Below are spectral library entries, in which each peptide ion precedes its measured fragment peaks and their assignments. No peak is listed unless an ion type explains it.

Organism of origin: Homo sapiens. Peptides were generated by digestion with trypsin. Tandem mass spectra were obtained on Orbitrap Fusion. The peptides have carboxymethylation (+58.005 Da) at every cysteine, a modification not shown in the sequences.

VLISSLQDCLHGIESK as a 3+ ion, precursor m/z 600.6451
{110.072, 10} [immonium H]
{129.102, 58} [y1-H2O]
{130.087, 10} [y1-NH3]
{147.113, 28} [y1]
{185.165, 100} [a2]
{213.160, 68} [b2]
{234.146, 32} [y2]
{345.181, 14} [y3-H2O]
{363.191, 9} [y3]
{533.295, 28} [y5]
{585.764, 20} [y10-NH3^2]
{650.816, 22} [y11^2]
{670.356, 17} [y6]
{694.336, 23} [y12^2]
{729.345, 16} [y13-NH3^2]
{737.853, 46} [y13^2]
{738.354, 49} [y13^2 13C]
{794.397, 22} [y14^2]
{944.456, 21} [y8]
{1059.487, 33} [y9]
{1170.522, 20} [y10-NH3]
{1187.537, 21} [y10]
Conf.: 99%

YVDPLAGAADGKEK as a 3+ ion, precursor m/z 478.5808
{129.066, 6} [internal AG]
{129.102, 36} [y1-H2O]
{130.086, 13} [y1-NH3]
{136.076, 100} [immonium Y]
{147.113, 15} [y1]
{183.150, 21} [internal PL-CO]
{185.092, 14} [internal DP-CO]
{186.124, 7} [internal GK]
{211.144, 16} [internal PL]
{213.088, 17} [internal DP]
{235.145, 74} [a2]
{258.146, 6} [y2-H2O]
{263.142, 10} [b2]
{326.172, 23} [internal DPL]
{378.167, 9} [b3]
{461.276, 21} [y4]
{528.792, 18} [y11^2]
{576.305, 16} [y5]
{586.310, 10} [y12^2]
{647.339, 22} [y6]
{716.354, 6} [b7]
{775.400, 53} [y8]
{828.423, 7} [y9-H2O]
{846.439, 49} [y9]
{959.517, 11} [y10]
Conf.: 99%

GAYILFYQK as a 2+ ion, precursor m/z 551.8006
{120.081, 30} [immonium F]
{129.066, 8} [b2]
{129.102, 50} [y1-H2O]
{130.087, 15} [y1-NH3]
{136.076, 100} [immonium Y]
{147.113, 28} [y1]
{249.161, 23} [internal YI-CO]
{275.175, 9} [y2]
{277.155, 13} [internal YI]
{292.130, 31} [b3]
{405.217, 10} [b4]
{438.237, 13} [y3]
{585.308, 24} [y4]
{698.391, 43} [y5]
{811.477, 20} [y6]
Conf.: 99%